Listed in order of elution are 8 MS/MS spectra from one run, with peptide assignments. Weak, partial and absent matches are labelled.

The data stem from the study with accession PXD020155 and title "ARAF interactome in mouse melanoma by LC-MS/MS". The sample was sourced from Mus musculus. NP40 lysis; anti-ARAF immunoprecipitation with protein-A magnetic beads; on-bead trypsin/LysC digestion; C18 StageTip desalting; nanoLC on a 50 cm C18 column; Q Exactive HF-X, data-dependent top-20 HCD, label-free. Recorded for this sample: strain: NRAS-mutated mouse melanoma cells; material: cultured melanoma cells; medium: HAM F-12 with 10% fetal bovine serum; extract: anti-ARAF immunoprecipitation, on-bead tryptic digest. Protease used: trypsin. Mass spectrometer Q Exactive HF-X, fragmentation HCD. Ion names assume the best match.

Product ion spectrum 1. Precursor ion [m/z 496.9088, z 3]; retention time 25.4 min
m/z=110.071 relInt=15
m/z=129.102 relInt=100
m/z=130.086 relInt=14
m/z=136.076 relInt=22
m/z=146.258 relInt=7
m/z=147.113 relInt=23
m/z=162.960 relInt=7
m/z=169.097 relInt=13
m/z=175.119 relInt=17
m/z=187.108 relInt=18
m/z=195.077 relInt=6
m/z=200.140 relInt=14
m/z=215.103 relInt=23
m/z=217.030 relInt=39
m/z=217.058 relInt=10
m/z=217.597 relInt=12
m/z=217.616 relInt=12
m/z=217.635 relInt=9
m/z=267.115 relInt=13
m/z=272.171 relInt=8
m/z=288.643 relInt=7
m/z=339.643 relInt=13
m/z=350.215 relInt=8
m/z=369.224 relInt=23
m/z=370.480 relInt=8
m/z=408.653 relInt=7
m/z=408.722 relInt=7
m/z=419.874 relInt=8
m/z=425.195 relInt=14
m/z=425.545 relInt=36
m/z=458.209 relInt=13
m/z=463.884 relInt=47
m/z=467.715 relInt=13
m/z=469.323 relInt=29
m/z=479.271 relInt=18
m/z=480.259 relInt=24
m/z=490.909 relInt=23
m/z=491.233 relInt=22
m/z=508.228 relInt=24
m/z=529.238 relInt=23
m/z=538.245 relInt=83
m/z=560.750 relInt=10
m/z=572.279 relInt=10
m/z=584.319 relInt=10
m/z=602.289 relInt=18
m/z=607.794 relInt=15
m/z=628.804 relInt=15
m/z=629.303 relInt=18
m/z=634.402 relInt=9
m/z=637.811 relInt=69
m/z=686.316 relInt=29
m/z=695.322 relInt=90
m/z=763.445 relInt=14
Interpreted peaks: 175.12 = y1, 187.11 = a2, 200.14 = int(AK), 215.10 = b2, 272.17 = y2, 339.64 = b6(2+), 369.22 = y3, 425.55 = y11(3+), 463.88 = y12(3+), 479.27 = y4-H2O, 480.26 = y4-NH3, 490.91 = precursor-H2O(3+), 491.23 = precursor-NH3(3+), 529.24 = y9-H2O(2+), 538.25 = y9(2+), 560.75 = b10(2+), 584.32 = y5, 602.29 = y10(2+), 628.80 = y11-H2O(2+), 629.30 = y11-NH3(2+), 637.81 = y11(2+), 686.32 = y12-H2O(2+), 695.32 = y12(2+)
What it could be: {"VDAKPEVQSQPPR + a calcium ion in place of two protons (+37.947 Da) (site open)": "90%"}
Source protein: Ras GTPase-activating protein-binding protein 2 (G3bp2, P97379)

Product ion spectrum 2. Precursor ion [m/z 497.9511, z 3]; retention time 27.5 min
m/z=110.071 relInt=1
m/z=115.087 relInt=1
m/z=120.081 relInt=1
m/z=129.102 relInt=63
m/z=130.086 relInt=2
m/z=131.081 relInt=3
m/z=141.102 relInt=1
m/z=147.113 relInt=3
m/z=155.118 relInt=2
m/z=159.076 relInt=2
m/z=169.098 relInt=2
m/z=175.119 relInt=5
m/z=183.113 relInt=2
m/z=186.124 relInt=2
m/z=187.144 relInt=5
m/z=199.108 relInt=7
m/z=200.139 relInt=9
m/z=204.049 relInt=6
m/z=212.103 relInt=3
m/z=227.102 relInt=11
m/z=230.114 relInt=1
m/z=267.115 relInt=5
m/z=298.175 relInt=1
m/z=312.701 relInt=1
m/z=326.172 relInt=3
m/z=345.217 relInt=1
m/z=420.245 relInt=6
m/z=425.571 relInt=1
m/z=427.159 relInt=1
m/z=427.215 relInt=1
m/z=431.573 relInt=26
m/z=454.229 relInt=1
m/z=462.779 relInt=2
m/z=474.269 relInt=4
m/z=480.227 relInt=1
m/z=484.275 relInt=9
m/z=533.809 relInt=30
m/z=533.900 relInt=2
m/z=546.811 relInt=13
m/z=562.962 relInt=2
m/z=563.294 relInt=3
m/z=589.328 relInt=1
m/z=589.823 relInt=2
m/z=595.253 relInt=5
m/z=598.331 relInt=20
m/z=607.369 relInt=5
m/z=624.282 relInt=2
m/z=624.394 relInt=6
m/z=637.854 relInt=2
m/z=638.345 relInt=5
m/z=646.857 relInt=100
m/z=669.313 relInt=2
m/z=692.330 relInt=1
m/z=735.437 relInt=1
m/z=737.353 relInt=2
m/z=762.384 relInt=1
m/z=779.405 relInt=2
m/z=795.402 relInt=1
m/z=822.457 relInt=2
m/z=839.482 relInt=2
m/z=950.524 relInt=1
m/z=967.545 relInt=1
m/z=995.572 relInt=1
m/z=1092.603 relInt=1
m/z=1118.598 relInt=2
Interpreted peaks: 175.12 = y1, 183.11 = b2-NH3, 199.11 = int(PE-CO), 200.14 = b2, 227.10 = int(PE), 312.70 = y5(2+), 326.17 = int(PEV), 420.25 = y7(2+), 431.57 = y11(3+), 454.23 = int(PEVQ), 474.27 = y12(3+), 484.28 = y8(2+), 533.81 = y9(2+), 589.33 = y10-H2O(2+), 589.82 = y10-NH3(2+), 598.33 = y10(2+), 607.37 = y5-NH3, 624.39 = y5, 637.85 = y11-H2O(2+), 638.35 = y11-NH3(2+), 646.86 = y11(2+), 822.46 = y7-NH3, 839.48 = y7, 950.52 = y8-NH3, 967.55 = y8
What it could be: {"AKPEVQSQPPRVR": "99%"}
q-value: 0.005
Source protein: Ras GTPase-activating protein-binding protein 2 (G3bp2, P97379)
Termini: one end was not made by the enzyme

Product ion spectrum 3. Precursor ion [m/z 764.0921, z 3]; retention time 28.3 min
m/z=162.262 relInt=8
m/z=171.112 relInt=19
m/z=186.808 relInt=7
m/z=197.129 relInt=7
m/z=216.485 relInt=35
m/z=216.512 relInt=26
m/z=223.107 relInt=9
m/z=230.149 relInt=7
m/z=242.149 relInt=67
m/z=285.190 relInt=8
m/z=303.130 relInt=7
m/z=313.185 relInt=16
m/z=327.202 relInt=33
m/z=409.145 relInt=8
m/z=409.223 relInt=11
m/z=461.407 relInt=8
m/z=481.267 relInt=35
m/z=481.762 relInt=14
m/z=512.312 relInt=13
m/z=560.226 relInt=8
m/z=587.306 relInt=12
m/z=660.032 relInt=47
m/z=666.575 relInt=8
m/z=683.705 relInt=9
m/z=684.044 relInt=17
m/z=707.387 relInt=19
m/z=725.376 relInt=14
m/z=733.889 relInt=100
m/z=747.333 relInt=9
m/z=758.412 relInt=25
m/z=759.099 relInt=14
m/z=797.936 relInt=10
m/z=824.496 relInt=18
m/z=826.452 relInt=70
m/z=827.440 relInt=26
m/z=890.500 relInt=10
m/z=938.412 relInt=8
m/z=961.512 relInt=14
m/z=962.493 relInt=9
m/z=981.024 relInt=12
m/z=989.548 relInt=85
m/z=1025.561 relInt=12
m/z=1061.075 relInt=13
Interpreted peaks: 171.11 = b2, 197.13 = int(PV), 230.15 = int(TK), 242.15 = b3, 285.19 = a4, 313.19 = b4, 327.20 = int(PTK), 481.27 = y9(2+), 587.31 = y11(2+), 707.39 = y21(3+), 725.38 = y14-NH3(2+), 733.89 = y14(2+), 758.41 = precursor-NH3(3+), 797.94 = y15(2+), 824.50 = b9, 826.45 = y16(2+), 890.50 = y17(2+), 961.51 = y9, 981.02 = y19-NH3(2+), 989.55 = y19(2+)
What it could be: {"AVAAPTKGKPPVPN(deam)STVSARGQR": "85%"}
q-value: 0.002
Source protein: Treacle protein (Tcof1, O08784)

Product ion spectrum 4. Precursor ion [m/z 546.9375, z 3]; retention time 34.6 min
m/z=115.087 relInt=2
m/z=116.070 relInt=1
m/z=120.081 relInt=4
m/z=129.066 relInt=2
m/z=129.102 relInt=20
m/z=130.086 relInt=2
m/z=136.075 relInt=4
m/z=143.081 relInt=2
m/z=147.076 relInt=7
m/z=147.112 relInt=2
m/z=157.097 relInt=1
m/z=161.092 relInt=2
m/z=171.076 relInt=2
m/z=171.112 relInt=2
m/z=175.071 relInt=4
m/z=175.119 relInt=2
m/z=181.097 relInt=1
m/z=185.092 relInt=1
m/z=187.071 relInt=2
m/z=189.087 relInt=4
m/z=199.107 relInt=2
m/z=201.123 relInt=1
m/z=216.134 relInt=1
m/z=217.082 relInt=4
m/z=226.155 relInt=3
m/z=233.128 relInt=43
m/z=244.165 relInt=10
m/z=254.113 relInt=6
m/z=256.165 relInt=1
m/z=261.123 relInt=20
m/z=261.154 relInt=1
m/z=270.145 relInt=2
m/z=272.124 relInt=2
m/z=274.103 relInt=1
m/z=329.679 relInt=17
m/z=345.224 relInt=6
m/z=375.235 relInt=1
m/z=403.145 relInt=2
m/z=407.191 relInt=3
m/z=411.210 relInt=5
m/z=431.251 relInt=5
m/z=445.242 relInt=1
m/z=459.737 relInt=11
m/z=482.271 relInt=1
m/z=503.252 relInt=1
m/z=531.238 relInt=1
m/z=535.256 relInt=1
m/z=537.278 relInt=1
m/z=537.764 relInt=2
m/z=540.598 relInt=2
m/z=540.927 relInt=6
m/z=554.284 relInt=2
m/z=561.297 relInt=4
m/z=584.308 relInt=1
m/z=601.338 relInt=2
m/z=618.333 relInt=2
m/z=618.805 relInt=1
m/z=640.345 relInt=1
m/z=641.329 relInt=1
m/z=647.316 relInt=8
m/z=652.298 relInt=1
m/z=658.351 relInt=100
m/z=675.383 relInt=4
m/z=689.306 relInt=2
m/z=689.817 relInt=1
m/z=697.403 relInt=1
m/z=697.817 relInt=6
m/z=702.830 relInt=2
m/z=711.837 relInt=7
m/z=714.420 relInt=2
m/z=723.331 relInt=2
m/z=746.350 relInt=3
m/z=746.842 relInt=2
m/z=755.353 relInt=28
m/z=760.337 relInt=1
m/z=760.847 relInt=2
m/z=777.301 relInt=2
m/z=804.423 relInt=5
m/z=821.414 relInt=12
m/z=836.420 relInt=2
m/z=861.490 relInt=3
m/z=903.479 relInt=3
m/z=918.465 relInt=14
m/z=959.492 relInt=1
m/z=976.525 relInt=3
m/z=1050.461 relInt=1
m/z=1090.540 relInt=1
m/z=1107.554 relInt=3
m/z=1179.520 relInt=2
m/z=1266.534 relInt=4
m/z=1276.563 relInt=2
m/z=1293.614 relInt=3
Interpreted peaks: 120.08 = imm. F, 129.10 = y1-H2O, 130.09 = y1-NH3, 147.11 = y1, 199.11 = b2-NH3, 216.13 = b2, 226.16 = y2-H2O, 244.17 = y2, 274.10 = int(SEG), 403.15 = int(SEGE), 431.25 = y7(2+), 445.24 = y4, 531.24 = b5, 540.60 = precursor-H2O(3+), 540.93 = precursor-NH3(3+), 554.28 = y9(2+), 584.31 = y5-NH3, 601.34 = y5, 618.81 = y10(2+), 647.32 = y11(2+), 689.31 = b12-NH3(2+), 697.40 = y6-NH3, 697.82 = b12(2+), 702.83 = y12-H2O(2+), 711.84 = y12(2+), 714.42 = y6, 746.35 = b13(2+), 746.84 = y13-NH3(2+), 755.35 = y13(2+), 777.30 = b7, 861.49 = y7, 959.49 = y8-NH3, 976.53 = y8, 1090.54 = y9-NH3, 1107.55 = y9, 1293.61 = y11
What it could be: {"KSEGEMDFLRSNPK via the M+1 peak": "99%"}
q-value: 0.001
Source protein: Eukaryotic translation initiation factor 3 subunit L (Eif3l, Q8QZY1)

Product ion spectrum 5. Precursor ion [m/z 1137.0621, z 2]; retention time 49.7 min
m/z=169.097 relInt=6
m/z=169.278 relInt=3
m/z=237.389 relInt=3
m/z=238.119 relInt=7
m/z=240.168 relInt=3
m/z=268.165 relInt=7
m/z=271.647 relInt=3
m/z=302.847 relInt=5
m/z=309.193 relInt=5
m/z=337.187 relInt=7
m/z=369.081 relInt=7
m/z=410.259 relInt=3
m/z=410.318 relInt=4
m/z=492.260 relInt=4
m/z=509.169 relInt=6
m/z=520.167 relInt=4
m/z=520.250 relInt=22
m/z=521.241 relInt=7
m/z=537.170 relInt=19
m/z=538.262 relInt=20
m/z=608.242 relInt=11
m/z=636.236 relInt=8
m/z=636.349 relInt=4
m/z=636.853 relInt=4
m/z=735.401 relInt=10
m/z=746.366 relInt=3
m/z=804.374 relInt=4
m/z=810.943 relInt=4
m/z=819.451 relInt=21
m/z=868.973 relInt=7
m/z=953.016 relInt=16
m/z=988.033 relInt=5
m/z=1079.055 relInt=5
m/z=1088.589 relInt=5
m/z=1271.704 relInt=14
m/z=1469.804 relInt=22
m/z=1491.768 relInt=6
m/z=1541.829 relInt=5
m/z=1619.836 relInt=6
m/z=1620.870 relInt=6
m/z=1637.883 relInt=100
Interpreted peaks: 169.10 = int(PA), 268.17 = int(PAV), 369.08 = b3, 537.17 = b5, 538.26 = b6-H3PO4, 608.24 = a6, 636.24 = b6, 636.35 = y12(2+), 636.85 = y12(2+) 13C, 735.40 = y14(2+), 810.94 = y16-NH3(2+), 819.45 = y16(2+), 868.97 = y17(2+), 953.02 = y19(2+), 1271.70 = y12, 1469.80 = y14, 1620.87 = y16-NH3, 1637.88 = y16
What it could be: {"NSS(ph)PAVPAPTPEGVQAVNTTKK": "50%", "NS(ph)SPAVPAPTPEGVQAVNTTKK": "5%"}
The peaks do not settle the modification site.

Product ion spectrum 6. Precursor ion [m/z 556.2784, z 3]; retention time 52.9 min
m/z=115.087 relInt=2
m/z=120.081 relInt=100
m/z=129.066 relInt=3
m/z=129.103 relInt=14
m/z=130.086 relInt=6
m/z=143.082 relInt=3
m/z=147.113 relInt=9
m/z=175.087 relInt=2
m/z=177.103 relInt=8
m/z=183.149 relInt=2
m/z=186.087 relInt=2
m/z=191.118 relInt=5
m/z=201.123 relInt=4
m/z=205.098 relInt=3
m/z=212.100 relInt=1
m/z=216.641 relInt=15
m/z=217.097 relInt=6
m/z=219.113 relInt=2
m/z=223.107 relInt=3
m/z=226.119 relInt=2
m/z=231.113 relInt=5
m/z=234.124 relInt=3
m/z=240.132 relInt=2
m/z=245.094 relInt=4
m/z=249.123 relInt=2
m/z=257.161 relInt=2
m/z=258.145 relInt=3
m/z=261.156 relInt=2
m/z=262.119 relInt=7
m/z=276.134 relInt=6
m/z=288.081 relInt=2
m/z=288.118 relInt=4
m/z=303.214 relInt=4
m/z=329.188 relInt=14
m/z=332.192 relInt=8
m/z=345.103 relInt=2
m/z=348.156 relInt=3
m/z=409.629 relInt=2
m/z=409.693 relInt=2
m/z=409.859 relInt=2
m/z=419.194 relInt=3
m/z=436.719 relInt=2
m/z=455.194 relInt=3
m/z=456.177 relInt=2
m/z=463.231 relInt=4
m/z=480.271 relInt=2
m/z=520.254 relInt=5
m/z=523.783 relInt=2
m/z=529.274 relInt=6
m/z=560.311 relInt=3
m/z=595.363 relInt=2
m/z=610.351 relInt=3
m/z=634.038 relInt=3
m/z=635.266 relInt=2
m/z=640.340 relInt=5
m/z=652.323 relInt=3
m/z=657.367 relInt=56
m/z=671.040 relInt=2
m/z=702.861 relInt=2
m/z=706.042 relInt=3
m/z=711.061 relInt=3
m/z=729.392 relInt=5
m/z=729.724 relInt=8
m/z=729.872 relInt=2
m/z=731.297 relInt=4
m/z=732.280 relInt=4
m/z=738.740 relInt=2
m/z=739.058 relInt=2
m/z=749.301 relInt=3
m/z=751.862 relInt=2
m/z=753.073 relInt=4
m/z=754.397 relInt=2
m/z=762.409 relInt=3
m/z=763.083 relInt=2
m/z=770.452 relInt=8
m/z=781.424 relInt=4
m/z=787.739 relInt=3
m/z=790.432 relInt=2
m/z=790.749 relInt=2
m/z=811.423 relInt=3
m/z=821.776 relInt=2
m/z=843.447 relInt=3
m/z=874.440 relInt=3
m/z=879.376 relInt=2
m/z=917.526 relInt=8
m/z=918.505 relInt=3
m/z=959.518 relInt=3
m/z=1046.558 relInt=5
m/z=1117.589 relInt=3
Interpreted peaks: 115.09 = int(AA-CO), 120.08 = imm. F, 129.10 = y1-H2O, 130.09 = y1-NH3, 143.08 = int(AA), 147.11 = y1, 226.12 = int(PQ), 234.12 = a2, 245.09 = b2-NH3, 262.12 = b2, 288.12 = int(TDA), 303.21 = y2, 329.19 = y5(2+), 348.16 = int(AEF), 419.19 = int(AAEF), 523.78 = y8(2+), 560.31 = y4, 640.34 = y5-NH3, 652.32 = y11(2+), 657.37 = y5, 702.86 = y12(2+), 731.30 = b7-H2O, 732.28 = b7-NH3, 749.30 = b7, 751.86 = b13-NH3(2+), 770.45 = y6, 917.53 = y7, 1046.56 = y8, 1117.59 = y9
What it could be: {"FNTDAAEFIPQERK via the M+1 peak": "99%"}
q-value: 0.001
Source protein: Transcriptional repressor NF-X1 (Nfx1, B1AY10)

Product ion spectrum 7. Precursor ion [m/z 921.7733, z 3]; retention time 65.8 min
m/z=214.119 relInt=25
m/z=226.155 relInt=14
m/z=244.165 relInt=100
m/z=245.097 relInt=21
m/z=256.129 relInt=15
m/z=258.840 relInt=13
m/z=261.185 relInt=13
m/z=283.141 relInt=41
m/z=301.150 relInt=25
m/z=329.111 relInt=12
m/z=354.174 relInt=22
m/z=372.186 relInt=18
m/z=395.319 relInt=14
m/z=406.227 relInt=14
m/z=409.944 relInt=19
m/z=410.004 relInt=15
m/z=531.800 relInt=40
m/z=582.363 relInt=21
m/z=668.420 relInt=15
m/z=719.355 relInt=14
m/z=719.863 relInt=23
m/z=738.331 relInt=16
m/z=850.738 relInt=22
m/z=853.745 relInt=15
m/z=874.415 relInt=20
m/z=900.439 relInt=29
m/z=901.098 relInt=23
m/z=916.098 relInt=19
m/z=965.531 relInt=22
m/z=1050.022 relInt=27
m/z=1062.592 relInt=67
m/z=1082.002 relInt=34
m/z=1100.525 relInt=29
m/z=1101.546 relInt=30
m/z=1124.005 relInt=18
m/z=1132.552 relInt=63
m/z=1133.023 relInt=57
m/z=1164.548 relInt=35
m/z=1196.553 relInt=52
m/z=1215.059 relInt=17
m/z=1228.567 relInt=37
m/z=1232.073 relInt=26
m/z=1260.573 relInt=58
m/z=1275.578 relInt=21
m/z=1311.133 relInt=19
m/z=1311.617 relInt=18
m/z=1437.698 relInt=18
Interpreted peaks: 214.12 = b3, 226.16 = y2-H2O, 244.17 = y2, 245.10 = int(PM(ox)), 256.13 = int(SAP), 283.14 = b4-H2O, 301.15 = b4, 354.17 = b5-H2O, 372.19 = b5, 531.80 = y10(2+), 582.36 = y5, 719.36 = y13(2+), 719.86 = y13(2+) 13C, 850.74 = y24(3+), 874.42 = y25(3+), 900.44 = precursor-CH4SO(3+), 916.10 = precursor-NH3(3+), 965.53 = y9, 1062.59 = y10, 1082.00 = y20(2+), 1124.01 = y21-NH3(2+), 1132.55 = y21(2+), 1196.55 = y22(2+), 1232.07 = y23(2+), 1275.58 = y24(2+), 1311.13 = y25(2+), 1437.70 = y13
What it could be: {"AAASAQTSSAVETLPM(ox)MPPQSAPIQPK and a potassium ion in place of a proton (+37.956 Da), position not fixed by the fragments": "20%", "AAASAQTSSAVETLPMM(ox)PPQSAPIQPK + a potassium ion in place of a proton (+37.956 Da) (site open)": "15%"}
The peaks do not settle the modification site.

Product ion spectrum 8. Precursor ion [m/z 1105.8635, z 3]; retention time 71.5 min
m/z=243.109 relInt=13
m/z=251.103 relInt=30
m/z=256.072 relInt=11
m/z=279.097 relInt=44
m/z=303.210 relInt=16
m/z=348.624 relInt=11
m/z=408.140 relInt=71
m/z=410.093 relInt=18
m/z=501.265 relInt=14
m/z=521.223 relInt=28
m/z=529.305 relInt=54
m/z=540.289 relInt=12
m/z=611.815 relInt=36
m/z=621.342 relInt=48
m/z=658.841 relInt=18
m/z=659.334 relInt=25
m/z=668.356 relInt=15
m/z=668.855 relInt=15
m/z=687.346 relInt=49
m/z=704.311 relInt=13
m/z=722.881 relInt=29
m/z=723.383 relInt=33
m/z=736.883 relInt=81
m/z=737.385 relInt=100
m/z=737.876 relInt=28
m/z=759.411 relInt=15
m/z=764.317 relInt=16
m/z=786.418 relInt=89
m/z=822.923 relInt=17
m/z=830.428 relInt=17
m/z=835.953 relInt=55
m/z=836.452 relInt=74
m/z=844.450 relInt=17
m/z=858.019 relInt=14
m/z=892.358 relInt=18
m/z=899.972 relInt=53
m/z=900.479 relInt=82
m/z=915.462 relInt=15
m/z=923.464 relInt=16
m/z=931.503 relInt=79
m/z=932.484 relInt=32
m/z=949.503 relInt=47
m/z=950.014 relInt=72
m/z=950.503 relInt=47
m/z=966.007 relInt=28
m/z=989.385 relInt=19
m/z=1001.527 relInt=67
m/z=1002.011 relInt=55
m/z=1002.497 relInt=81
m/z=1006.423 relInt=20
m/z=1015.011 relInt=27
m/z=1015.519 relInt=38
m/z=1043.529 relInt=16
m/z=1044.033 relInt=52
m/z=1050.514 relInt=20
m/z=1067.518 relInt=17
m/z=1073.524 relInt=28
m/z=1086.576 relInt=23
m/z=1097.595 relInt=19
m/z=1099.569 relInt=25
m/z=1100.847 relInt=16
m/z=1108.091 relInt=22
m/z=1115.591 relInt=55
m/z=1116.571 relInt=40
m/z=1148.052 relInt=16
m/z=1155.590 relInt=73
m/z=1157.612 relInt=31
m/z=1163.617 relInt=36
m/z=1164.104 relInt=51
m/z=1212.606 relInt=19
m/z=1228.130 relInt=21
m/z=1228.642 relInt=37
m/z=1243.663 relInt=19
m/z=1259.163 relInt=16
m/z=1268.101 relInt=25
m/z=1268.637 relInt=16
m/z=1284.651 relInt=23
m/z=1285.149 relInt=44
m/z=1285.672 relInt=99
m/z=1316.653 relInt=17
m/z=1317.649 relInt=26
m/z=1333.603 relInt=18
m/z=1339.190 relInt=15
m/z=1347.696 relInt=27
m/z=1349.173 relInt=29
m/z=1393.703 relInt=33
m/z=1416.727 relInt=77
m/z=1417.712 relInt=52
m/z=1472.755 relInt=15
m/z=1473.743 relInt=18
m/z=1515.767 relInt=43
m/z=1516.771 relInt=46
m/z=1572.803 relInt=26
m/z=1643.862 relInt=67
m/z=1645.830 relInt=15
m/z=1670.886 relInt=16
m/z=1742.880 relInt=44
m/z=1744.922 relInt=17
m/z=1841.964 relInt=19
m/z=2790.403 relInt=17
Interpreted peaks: 251.10 = a2, 279.10 = b2, 408.14 = b3, 521.22 = b4, 611.82 = y10(2+), 668.36 = y11(2+), 668.86 = y11(2+) 13C, 764.32 = b6, 892.36 = b7, 931.50 = y16(2+), 966.01 = y17-H3PO4(2+), 989.39 = b8-NH3, 1001.53 = y18-H3PO4(2+), 1006.42 = b8, 1015.01 = y17(2+), 1015.52 = y17(2+) 13C, 1050.51 = y18(2+), 1067.52 = y27(3+), 1155.59 = y20(2+), 1163.62 = y21-H3PO4(2+), 1212.61 = y21(2+), 1268.10 = y22-NH3(2+), 1284.65 = y23-H3PO4(2+), 1285.15 = y23-H3PO4(2+) 13C, 1349.17 = y24-H3PO4(2+)
What it could be: {"DYEIENQNPLAS(ph)PTNTLLGSAKEQRYQR": "90%"}
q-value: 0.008
Source protein: FMR1-interacting protein NUFIP2 (Nufip2, Q5F2E7)